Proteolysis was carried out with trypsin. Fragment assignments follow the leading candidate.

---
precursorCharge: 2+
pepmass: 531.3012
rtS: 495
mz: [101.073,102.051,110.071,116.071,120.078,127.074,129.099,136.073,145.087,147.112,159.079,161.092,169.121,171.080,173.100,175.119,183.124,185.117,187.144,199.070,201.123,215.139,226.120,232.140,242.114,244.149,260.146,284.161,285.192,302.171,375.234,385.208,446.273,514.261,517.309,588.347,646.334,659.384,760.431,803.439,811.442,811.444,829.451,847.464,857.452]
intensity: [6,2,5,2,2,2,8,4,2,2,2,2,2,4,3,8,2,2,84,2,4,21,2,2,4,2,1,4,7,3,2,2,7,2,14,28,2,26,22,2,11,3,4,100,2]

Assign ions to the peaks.
ion	m/z
y_1	175.119
a_2	187.144
int LS	201.123
b_2	215.139
b_3-H2O	284.161
b_3	302.171
y_3	375.234
b_4-H2O	385.208
y_4	446.273
y_5	517.309
y_6	588.347
y_7	659.384
y_8	760.431
y_9-H2O	829.451
y_9	847.464

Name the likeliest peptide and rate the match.
#1 TLSTAAAATVR: 99%

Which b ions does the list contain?
b2 and b3.

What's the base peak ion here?
m/z 847.464 is identified as y_9, representing the last 9 residues (STAAAATVR), charge 1+.